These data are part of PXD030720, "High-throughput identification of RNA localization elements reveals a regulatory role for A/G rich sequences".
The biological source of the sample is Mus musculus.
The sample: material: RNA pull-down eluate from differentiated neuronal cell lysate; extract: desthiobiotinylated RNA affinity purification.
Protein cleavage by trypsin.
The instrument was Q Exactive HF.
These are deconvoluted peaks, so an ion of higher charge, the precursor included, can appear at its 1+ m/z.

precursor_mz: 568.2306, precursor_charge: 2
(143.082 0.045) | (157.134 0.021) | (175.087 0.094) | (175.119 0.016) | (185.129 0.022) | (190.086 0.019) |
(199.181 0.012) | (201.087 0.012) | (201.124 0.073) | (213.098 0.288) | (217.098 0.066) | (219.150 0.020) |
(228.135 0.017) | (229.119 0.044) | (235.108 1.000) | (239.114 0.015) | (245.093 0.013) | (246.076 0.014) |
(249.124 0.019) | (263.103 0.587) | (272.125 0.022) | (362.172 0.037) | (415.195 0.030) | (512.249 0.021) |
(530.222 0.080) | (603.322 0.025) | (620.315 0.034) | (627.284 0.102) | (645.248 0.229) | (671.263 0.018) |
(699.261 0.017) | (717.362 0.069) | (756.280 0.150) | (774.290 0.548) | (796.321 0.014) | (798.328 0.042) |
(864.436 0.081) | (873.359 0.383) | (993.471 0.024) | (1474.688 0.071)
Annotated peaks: 201.124 is int(VE-CO), 213.098 is y2, 229.119 is int(VE), 235.108 is a2, 239.114 is int(TH), 245.093 is b2-H2O, 263.103 is b2, 362.172 is b3, 415.195 is y4, 530.222 is y5, 645.248 is y6, 756.280 is y7-H2O, 774.290 is y7, 873.359 is y8
Likeliest peptide: DFVEDDTTHG
Certainty: near certain, 99%
Lower-ranked matches: nothing close
Elemental formula: C47H66N12O21
Calculated mass: 1134.4465 Da
Error: +0.1 ppm
Intensity explained: 79%
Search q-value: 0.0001
Protein: Structural maintenance of chromosomes protein 3 (Smc3, Q9CW03)
Location: 1208-1217
Species: Mus musculus
Order not shown by the fragments: D1-F2, H9-G10